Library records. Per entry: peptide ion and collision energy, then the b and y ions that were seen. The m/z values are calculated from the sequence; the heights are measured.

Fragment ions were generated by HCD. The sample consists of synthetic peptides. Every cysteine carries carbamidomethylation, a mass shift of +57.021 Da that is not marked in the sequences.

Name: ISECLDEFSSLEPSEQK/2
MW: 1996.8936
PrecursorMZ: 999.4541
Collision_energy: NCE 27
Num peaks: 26
147.113 25 y1
201.123 21 b2
275.171 65 y2
330.166 23 b3
404.214 31 y3
490.197 130 b4
491.246 16 y4
588.299 999 y5
603.281 32 b5
717.341 185 y6
718.308 83 b6
830.425 84 y7
834.875 19 y14^2
847.350 57 b7
899.396 24 y15^2
917.457 193 y8
994.419 65 b8
1004.490 375 y9
1081.451 26 b9
1151.558 292 y10
1280.600 134 y11
1281.567 47 b11
1395.627 310 y12
1410.609 43 b12
1508.712 117 y13
1668.742 49 y14

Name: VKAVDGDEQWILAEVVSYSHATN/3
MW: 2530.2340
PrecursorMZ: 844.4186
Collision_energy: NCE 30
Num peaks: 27
133.061 340 y1
228.171 206 b2
299.208 123 b3
442.204 395 y4
513.303 175 b5
529.237 559 y5
564.770 339 b10^2
621.312 186 b11^2
677.854 182 b12^2
685.352 297 b7
692.300 382 y6
702.362 141 y13^2
713.372 285 b13^2
777.894 190 b14^2
779.332 999 y7
814.394 275 b8
827.428 166 b15^2
878.400 866 y8
942.453 703 b9
977.469 473 y9
1106.511 509 y10
1128.532 984 b10
1177.548 286 y11
1241.616 510 b11
1290.632 301 y12
1354.700 248 b12
1425.737 202 b13

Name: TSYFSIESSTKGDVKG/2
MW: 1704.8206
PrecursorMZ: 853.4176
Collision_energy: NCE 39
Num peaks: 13
189.087 864 b2
204.134 999 y2
303.203 545 y3
352.150 541 b3
418.230 181 y4
475.251 432 y5
603.346 784 y6
704.394 260 y7
791.426 308 y8
878.458 571 y9
1007.500 666 y10
1120.584 301 y11
1207.616 519 y12

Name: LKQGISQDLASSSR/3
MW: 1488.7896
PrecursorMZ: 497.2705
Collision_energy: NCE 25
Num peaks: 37
175.095 1 y3^2
175.119 12 y1
218.611 17 y4^2
242.186 82 b2
254.130 24 y5^2
262.151 25 y2
270.679 3 b5^2
310.672 30 y6^2
314.195 2 b6^2
349.183 106 y3
368.185 5 y7^2
370.245 23 b3
378.224 16 b7^2
427.266 42 b4
432.215 14 y8^2
435.738 247 b8^2
436.215 622 y4
475.731 40 y9^2
492.280 34 b9^2
507.252 999 y5
527.798 25 b10^2
532.273 5 y10^2
540.350 73 b5
560.783 2 y11^2
571.314 7 b11^2
620.336 155 y6
624.813 52 y12^2
627.382 26 b6
688.860 75 y13^2
735.363 185 y7
755.441 26 b7
863.422 14 y8
870.468 242 b8
950.454 15 y9
983.552 31 b9
1054.589 8 b10
1120.559 2 y11

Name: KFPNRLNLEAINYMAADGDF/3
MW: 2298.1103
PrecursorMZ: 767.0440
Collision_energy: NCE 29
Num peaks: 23
166.086 992 y1
276.171 81 b2
281.113 357 y2
338.135 100 y3
453.162 115 y4
524.199 128 y5
556.814 89 b9^2
592.333 280 b10^2
595.236 131 y6
648.875 230 b11^2
705.896 817 b12^2
726.276 65 y7
787.428 999 b13^2
852.948 402 b14^2
888.467 419 b15^2
923.985 171 b16^2
981.499 211 b17^2
983.578 40 b8
1010.009 33 b18^2
1067.523 301 b19^2
1112.621 40 b9
1183.658 67 b10
1296.742 46 b11

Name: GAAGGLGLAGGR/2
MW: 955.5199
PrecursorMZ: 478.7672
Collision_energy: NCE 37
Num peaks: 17
129.066 364 b2
175.119 92 y1
200.103 76 b3
232.140 24 y2
257.124 35 b4
289.162 130 y3
314.146 46 b5
322.198 4 y7^2
360.199 315 y4
427.230 8 b6
473.283 153 y5
484.251 2 b7
530.305 999 y6
643.389 193 y7
700.410 254 y8
757.432 518 y9
828.469 185 y10

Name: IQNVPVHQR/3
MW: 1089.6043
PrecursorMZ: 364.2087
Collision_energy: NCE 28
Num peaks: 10
175.119 394 y1
242.150 63 b2
303.178 100 y2
318.682 688 y5^2
356.193 60 b3
368.217 62 y6^2
440.236 271 y3
539.305 114 y4
636.358 999 y5
735.426 66 y6

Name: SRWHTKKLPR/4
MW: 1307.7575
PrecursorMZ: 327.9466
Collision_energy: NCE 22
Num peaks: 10
136.589 86 y2^2
175.119 182 y1
272.172 999 y2
284.143 72 b4^2
308.844 103 b7^3
346.538 617 b8^3
385.256 110 y3
462.762 146 b7^2
513.351 89 y4
796.421 71 b6